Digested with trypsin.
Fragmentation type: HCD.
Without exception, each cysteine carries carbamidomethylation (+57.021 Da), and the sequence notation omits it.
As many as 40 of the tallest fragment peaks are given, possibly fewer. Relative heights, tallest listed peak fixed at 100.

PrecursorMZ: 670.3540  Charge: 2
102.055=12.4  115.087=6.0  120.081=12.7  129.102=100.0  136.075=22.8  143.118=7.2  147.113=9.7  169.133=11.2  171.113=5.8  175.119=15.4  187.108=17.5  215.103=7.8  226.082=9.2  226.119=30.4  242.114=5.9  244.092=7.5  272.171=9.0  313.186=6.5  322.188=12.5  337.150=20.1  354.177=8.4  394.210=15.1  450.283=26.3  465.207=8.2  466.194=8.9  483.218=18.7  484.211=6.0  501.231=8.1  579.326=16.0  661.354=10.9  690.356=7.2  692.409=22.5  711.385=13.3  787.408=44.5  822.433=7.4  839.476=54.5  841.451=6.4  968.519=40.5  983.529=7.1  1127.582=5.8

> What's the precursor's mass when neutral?
The value is 1338.693 Da, the product of (m/z − 1.00728) and 2.

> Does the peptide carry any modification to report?
Negative.

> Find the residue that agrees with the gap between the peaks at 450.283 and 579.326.
Gap 129.043: glutamate (E), residue mass 129.043.

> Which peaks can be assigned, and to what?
{"y1 +K": 147.11, "y3 +FR": 450.28, "y4 +E": 579.33, "y5 +L": 692.41, "y6 +F": 839.48, "y7 +E": 968.52, "b2 +EN": 244.09, "b4 +KE": 501.23, "y1-H2O": 129.10, "b2-H2O": 226.08, "b3-H2O": 354.18, "b4-H2O": 483.22, "a1": 102.06, "prec-H2O++": 661.35, "imm F": 120.08}

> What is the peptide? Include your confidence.
ENKEFLEFRK
Match probability: 0.99